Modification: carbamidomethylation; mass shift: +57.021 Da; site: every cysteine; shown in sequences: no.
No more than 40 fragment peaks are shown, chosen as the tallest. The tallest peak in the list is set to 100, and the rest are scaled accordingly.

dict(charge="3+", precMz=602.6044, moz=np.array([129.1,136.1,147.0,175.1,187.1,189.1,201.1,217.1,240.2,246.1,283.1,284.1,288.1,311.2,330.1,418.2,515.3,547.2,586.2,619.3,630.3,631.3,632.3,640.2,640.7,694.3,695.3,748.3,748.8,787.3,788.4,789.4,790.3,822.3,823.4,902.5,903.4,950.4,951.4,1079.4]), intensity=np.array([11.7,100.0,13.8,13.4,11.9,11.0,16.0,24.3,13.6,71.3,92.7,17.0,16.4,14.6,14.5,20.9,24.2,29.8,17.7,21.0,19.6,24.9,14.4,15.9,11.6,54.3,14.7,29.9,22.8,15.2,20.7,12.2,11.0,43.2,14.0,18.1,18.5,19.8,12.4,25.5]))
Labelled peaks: y1 +R (175.1); y2 +A (246.1); y4 +GD (418.2); y5 +E (547.2); y6 +F (694.3); y7 +K (822.3); y8 +Q (950.4); y9 +E (1079.4); y11(2+) +AE (640.2); y13(2+) +SE (748.3); b2 +YF (311.2); b10(2+) (630.3); y11-H2O(2+) (631.3); a2 (283.1); imm Y (136.1); y6+i (695.3); y7+i (823.4); y8+i (951.4)
Top candidate: YFSEAEEQKFEGDAR
Conf.: 0.99
Modified residues: none
Chemical formula: C79H112N20O29
Precursor error: +0.5 ppm
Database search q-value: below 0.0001
Protein match: Uncharacterized protein (Tery_3158, Q10ZN8)
Position in protein: 358-372
Observed mass: 1804.791 Da

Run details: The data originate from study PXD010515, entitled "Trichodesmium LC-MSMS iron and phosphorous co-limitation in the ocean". Taxon: Trichodesmium erythraeum IMS101. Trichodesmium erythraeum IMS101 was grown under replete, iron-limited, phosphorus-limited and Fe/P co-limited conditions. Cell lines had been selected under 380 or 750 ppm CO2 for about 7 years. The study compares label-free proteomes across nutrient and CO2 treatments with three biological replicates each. Sample conditions: strain: IMS101. Digest: trypsin. Mass spectrometer used: Orbitrap Fusion. Fragment masses are of low resolution, good to about 0.5 m/z.